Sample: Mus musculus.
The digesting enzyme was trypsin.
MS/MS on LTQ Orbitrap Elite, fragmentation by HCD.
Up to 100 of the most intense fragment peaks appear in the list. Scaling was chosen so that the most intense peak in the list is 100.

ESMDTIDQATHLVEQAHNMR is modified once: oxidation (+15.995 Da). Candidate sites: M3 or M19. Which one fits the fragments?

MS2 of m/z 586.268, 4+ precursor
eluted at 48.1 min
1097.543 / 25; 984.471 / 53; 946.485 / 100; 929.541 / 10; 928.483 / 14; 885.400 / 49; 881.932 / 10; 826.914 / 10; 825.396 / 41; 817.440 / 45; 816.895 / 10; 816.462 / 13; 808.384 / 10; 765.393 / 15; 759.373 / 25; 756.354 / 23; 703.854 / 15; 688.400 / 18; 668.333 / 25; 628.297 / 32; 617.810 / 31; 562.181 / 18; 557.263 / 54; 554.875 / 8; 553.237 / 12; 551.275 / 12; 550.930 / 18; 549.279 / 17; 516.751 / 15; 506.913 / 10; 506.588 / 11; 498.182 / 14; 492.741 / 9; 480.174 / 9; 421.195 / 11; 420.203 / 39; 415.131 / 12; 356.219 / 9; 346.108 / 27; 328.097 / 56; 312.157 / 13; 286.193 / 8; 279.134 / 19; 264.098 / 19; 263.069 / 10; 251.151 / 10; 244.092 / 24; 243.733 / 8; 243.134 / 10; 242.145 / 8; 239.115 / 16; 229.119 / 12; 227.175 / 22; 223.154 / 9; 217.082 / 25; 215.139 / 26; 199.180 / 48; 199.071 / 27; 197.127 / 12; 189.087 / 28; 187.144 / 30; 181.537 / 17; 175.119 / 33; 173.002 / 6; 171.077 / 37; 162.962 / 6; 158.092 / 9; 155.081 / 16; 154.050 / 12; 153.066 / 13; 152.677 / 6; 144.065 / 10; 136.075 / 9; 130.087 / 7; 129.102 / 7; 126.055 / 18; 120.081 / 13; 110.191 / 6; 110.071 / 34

Placement on M3 fits y4+ at 557.263, y14++ at 825.396 and y8+ at 984.471; placement on M19 does not. The modified residue is M3: ESM(ox)DTIDQATHLVEQAHNMR.

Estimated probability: 99%
Marked peaks:
175.119,y1+
420.203,y3+
557.263,y4+
279.134,y4++
628.297,y5+
756.354,y6+
885.400,y7+
984.471,y8+
492.741,y8++
1097.543,y9+
549.279,y9++
617.810,y10++
668.333,y11++
703.854,y12++
825.396,y14++
881.932,y15++
217.082,b2+
158.092,y1-NH3+
759.373,y13-NH3++
199.071,b2-H2O+
346.108,b3-H2O+
562.181,b5-H2O+
189.087,a2+
187.144,int TI-CO
197.127,int TI-H2O
215.139,int TI
223.154,int HL-CO
229.119,int ID
239.115,int TH
244.092,int DQ
251.151,int HL
263.069,int M(ox)D
110.071,immonium H